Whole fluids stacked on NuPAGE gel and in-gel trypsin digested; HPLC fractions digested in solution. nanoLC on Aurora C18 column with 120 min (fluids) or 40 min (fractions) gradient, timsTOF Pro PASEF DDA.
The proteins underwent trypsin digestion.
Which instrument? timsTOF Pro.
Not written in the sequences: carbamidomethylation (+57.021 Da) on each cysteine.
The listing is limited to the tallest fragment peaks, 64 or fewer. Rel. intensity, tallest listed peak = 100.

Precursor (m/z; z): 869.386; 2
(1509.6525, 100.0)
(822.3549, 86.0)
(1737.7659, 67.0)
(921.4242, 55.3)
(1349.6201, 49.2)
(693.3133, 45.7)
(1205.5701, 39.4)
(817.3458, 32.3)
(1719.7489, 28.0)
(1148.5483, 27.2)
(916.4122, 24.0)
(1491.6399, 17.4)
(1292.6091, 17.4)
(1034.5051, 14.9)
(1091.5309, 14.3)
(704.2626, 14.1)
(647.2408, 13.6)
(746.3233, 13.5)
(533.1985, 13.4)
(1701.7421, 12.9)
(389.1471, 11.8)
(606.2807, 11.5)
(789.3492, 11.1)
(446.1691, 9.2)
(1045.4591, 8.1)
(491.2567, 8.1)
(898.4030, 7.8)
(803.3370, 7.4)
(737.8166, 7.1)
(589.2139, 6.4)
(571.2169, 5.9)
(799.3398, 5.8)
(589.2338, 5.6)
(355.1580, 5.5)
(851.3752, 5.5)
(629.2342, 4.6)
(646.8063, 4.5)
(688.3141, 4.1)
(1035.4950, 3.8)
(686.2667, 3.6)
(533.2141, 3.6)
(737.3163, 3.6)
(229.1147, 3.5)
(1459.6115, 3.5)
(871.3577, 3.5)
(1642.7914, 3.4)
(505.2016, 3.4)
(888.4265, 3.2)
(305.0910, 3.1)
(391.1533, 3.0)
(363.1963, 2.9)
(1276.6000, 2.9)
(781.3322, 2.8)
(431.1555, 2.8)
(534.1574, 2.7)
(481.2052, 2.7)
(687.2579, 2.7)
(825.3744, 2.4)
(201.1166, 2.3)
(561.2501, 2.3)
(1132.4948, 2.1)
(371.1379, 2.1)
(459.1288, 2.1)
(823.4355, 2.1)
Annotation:
363.1963 y3 +TSR
491.2567 y4 +Q
606.2807 y5 +D
693.3133 y6 +S
822.3549 y7 +E
921.4242 y8 +V
1034.5051 y9 +L
1091.5309 y10 +G
1148.5483 y11 +G
1205.5701 y12 +G
1292.6091 y13 +S
646.8063 y13++
1349.6201 y14 +G
1509.6525 y15 +C
229.1147 b2 +DL
389.1471 b3 +C
446.1691 b4 +G
533.1985 b5 +S
647.2408 b7 +GG
704.2626 b8 +G
817.3458 b9 +L
916.4122 b10 +V
1045.4591 b11 +E
1132.4948 b12 +S
1491.6399 y15-H2O
746.3233 y15-H2O++
371.1379 b3-H2O
629.2342 b7-H2O
799.3398 b9-H2O
898.4030 b10-H2O
505.2016 a5
789.3492 a9
1737.7659 precursor
305.0910 internal CGS
Candidates, best first:
1. DLCGSGGGLVESDQTSR (confidence 99%)
PTMs: only the fixed ones; Elemental formula: C67H112N22O30S; Cleavages seen: 13 of 16; Source protein: C3/C5 convertase (LOC116064868, A0A8C9YEC5); Residues: 714-730; Observed mass: 1736.757 Da; Residues the ladder does not order: D1-L2, T15-R17